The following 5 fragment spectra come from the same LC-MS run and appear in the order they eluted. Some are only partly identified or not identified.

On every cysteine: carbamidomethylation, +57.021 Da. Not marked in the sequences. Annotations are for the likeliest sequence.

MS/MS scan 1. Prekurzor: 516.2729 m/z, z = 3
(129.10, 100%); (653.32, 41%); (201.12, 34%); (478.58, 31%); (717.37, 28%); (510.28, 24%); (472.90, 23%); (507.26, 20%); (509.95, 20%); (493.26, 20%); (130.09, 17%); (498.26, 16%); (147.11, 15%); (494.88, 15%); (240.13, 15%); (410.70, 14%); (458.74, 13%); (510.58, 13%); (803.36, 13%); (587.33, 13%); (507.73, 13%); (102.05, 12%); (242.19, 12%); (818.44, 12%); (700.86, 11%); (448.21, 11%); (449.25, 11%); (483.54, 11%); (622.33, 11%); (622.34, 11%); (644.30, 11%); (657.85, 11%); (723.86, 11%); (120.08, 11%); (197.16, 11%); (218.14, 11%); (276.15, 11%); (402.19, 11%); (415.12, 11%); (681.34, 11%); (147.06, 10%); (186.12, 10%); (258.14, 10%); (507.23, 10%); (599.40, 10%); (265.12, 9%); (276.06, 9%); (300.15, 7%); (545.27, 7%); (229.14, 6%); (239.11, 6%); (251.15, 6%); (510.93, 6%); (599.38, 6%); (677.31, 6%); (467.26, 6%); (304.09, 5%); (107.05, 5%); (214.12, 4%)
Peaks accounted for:
147.11	y1
276.15	y2
599.38	y5
653.32	y10^2
717.37	y11^2
478.58	y11^3
242.19	b2
700.86	b11^2
130.09	y1-17
258.14	y2-18
644.30	y10-18^2
Ranked matches:
1. LKECCEKPLLEK	likely, 65%
2. LKE(+14.02)CCDKPLLEK	unlikely, 10%
3. another sequence or form	unlikely, 25%
Different peptides fit this precursor.

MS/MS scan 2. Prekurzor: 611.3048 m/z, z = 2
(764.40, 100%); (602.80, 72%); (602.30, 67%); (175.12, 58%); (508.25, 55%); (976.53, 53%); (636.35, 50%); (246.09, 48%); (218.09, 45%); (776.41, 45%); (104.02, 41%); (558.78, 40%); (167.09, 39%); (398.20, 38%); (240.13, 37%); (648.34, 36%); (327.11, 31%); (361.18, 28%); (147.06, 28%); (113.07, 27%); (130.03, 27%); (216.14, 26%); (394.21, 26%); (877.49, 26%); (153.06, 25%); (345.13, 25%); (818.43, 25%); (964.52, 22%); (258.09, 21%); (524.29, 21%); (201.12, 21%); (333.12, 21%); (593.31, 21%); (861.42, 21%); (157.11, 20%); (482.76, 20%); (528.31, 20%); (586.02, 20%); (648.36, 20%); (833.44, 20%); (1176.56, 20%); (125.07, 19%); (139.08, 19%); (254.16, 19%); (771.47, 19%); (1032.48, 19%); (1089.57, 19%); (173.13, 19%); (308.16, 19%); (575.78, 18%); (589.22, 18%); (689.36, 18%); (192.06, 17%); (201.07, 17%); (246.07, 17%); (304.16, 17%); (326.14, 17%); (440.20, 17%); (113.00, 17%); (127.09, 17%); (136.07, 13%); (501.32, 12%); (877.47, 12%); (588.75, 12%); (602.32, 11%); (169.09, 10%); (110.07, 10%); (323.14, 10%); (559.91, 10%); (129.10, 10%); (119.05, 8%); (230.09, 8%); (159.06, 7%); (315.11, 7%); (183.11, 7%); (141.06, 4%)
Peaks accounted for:
175.12	y1
304.16	y2
361.18	y3
508.25	y4
636.35	y5
764.40	y6
877.49	y7
964.52	y8
482.76	y8^2
258.09	b2
345.13	b3
861.42	b7
327.11	b3-18
440.20	b4-18
159.06	a1
230.09	a2
833.44	a7
602.30	prec-18^2
602.80	prec-17^2
Ranked matches:
1. (+26.02)-CASLQKFGER	possible, 40%
2. (+26.02)-CASIQKFGER	possible, 40%
3. another sequence or form	unlikely, 20%
I/L variants: identical fragment masses.

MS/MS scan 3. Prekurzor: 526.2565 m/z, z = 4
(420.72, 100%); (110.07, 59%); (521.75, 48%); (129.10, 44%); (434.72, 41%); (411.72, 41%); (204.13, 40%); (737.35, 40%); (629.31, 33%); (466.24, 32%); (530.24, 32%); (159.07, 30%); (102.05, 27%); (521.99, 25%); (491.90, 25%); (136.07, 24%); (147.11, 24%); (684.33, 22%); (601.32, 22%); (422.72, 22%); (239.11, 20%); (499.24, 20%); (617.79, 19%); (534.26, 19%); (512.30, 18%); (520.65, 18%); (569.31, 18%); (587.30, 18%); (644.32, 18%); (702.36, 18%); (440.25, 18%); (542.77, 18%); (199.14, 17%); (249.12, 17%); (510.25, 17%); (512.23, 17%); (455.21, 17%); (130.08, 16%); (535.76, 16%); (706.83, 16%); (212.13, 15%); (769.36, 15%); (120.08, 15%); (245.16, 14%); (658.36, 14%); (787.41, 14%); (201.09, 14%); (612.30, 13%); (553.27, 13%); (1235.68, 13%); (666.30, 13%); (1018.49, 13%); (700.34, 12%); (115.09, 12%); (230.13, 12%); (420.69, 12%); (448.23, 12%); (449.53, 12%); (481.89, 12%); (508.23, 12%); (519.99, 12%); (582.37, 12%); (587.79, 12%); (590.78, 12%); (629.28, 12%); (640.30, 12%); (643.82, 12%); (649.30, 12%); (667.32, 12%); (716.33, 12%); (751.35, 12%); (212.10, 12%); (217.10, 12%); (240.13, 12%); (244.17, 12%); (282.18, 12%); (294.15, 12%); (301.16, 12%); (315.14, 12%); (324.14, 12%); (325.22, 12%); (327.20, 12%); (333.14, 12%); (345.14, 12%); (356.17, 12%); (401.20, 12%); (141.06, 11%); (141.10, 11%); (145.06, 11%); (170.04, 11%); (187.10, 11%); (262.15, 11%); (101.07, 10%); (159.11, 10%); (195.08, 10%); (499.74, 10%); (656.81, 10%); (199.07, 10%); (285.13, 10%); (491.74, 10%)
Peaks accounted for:
147.11	y1
204.13	y2
440.25	y4
658.36	y6
787.41	y7
422.72	y8^2
466.24	y9^2
1018.49	y10
553.27	y11^2
617.79	y12^2
667.32	y13^2
737.35	y15^2
491.90	y15^3
239.11	b2
530.24	b5
629.31	b6
700.34	b7
769.36	b8
434.72	b9^2
499.24	b10^2
542.77	b11^2
129.10	y1-18
512.23	b5-18
751.35	b8-18
649.30	b14-18^2
521.75	prec-18^4
521.99	prec-17^4
356.17	internal-AFH
102.05	imm E
110.07	imm H
120.08	imm F
Ranked matches:
1. HTFSGVAS(-18.01)VESSSGEAFHVGK	probable, 90%
PTMs: dehydration on S8; Calculated mass: 2100.9865 Da

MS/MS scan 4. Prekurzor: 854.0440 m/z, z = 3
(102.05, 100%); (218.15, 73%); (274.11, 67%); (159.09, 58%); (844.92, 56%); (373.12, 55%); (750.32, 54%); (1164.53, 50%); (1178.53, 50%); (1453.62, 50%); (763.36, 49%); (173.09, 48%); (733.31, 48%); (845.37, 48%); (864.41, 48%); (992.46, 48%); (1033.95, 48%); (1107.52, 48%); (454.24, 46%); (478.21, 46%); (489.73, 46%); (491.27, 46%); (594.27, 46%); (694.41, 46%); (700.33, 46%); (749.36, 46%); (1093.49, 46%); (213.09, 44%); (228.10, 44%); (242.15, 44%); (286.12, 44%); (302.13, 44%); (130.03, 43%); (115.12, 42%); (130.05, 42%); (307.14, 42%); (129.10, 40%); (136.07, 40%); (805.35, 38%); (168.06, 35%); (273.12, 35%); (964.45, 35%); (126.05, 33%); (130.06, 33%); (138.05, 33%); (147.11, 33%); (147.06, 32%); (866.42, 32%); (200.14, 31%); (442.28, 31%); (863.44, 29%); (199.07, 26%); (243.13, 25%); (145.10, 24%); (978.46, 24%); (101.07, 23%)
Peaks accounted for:
147.11	y1
218.15	y2
491.27	y4
763.36	y6
864.41	y7
978.46	y8
489.73	y8^2
1107.52	y9
1178.53	y10
274.11	b2
478.21	b4
750.32	b8
992.46	b10
1453.62	b14
129.10	y1-18
964.45	a10
159.09	imm W
Ranked matches:
1. WSGFSGGAIECETAENTE(+14.02)ECIAK	possible, 45%
2. WSGFSGGAIECETAENTEE(+14.02)CIAK	possible, 45%
The fragments leave the site open.

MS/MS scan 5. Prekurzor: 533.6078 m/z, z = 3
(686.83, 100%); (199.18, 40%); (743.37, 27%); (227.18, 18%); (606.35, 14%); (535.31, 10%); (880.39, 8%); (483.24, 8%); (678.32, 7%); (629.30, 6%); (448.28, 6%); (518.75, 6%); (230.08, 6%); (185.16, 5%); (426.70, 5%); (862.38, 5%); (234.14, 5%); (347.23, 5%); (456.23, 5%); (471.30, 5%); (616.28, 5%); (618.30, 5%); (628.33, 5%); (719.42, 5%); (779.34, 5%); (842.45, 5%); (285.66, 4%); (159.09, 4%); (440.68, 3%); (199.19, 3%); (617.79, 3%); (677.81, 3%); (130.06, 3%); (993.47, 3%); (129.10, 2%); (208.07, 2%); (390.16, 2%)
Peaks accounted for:
234.14	y2
347.23	y3
448.28	y4
535.31	y5
606.35	y6
719.42	y7
629.30	y11^2
686.83	y12^2
743.37	y13^2
227.18	b2
779.34	b6
880.39	b7
993.47	b8
129.10	y1-18
677.81	y12-18^2
678.32	y12-17^2
862.38	b7-18
199.18	a2
159.09	imm W
Ranked matches:
1. LLDNWDTLASTLSK and a sodium ion in place of a proton (+21.982 Da), position not fixed by the fragments	probable, 90%

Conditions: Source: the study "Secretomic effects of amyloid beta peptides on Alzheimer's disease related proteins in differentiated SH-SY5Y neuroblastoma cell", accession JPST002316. Sample species: Homo sapiens. Conditions of this sample: strain: SH-SY5Y; material: culture medium (secretome); differentiation: retinoic acid and BDNF; dose: 100 µg/mL; medium: DMEM with 10% FBS; method: nanoLC ZenoTOF 7600 DDA. Digestion: trypsin. MS/MS fragmentation: HCD.